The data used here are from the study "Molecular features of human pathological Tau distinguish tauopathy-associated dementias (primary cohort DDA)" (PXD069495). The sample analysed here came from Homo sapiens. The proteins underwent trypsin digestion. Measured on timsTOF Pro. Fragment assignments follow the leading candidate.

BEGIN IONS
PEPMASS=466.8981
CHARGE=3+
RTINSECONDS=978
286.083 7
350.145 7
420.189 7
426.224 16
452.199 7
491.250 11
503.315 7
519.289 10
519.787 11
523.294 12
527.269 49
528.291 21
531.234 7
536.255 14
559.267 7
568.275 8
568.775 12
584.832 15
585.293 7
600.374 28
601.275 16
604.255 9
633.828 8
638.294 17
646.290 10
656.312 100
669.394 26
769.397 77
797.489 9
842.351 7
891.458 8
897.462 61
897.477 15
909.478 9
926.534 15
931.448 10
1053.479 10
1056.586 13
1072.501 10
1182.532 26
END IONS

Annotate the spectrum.
426.224 → y3 +HNR
527.269 → y4 +T
656.312 → y5 +E
769.397 → y6 +L
897.462 → y7 +Q
536.255 → y8^2 +C[+71.0371]
1182.532 → y9-18

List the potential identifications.
VVEC[+71.0371]QLETHNR
Confidence: 99%

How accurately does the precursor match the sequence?
The computed m/z is 466.8980; the error is therefore +0.2 ppm.

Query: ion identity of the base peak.
The peak at m/z 656.312 is y5: the last 5 residues (ETHNR), charge 1+.

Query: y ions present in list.
y3, y4, y5, y6, y7 and y8.

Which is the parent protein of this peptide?
Serine/threonine-protein kinase WNK1 (WNK1, Q9H4A3), residues 1132 to 1142.